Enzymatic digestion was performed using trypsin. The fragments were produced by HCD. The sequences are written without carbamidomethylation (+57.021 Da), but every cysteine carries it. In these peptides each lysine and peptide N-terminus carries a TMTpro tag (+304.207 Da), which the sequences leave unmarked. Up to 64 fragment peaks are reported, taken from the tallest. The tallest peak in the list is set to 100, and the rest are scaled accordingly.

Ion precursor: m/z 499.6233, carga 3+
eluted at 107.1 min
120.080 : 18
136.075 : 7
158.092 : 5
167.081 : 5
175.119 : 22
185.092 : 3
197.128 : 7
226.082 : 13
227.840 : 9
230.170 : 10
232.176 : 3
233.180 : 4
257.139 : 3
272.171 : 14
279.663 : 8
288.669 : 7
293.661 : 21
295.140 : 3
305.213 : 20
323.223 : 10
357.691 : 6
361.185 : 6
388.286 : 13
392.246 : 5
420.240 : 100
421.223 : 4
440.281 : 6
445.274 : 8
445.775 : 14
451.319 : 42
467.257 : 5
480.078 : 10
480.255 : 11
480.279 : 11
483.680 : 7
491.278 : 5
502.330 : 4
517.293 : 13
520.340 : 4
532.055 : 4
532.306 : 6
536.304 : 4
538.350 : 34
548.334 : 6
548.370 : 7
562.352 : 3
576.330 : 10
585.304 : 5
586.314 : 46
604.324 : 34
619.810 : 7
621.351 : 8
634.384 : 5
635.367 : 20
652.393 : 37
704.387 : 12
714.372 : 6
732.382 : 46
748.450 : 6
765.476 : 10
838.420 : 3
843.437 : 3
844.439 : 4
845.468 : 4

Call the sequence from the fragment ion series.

The 3+ precursor ion, m/z 499.6233, has neutral mass 1495.848 Da.

Reading from the C-terminal end, the y series starts at water plus a proton (19.018):
y1 451.319: +432.301 = K(+304.21)
y2 538.350: +87.031 = S
y3 652.393: +114.043 = N
y4 765.476: +113.083 = L/I
From the end of the y ladder to the whole peptide (MH+): 731.38 = a gap of unknown composition

The b-ion series, read from the N-terminus, with a start of 1.007 (one proton):
b1 420.240: +419.233 = D with the terminal +304.21
b2 517.293: +97.053 = P
b3 604.324: +87.031 = S
b4 732.382: +128.058 = Q
b5 845.468: +113.086 = L/I
Between the last b ion and the whole peptide (MH+ - H2O): 633.38 = a gap of unknown composition

The matching sequence is DPSQLNSK, which has a calculated mass of 1495.849 Da. The masses do not tell L from I, so that choice is not read from the ladders.

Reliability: 0.99
Interpreted peaks:
420.240: b1
732.382: b4
586.314: b3-18
451.319: y1
652.393: y3
538.350: y2
604.324: b3
305.213: tag ion
635.367: y3-17
517.293: b2
704.387: a4
765.476: y4
576.330: a3
714.372: b4-18
748.450: y4-17
634.384: y3-18
167.081: PS-18 internal
392.246: a1
845.468: b5
520.340: y2-18
185.092: PS internal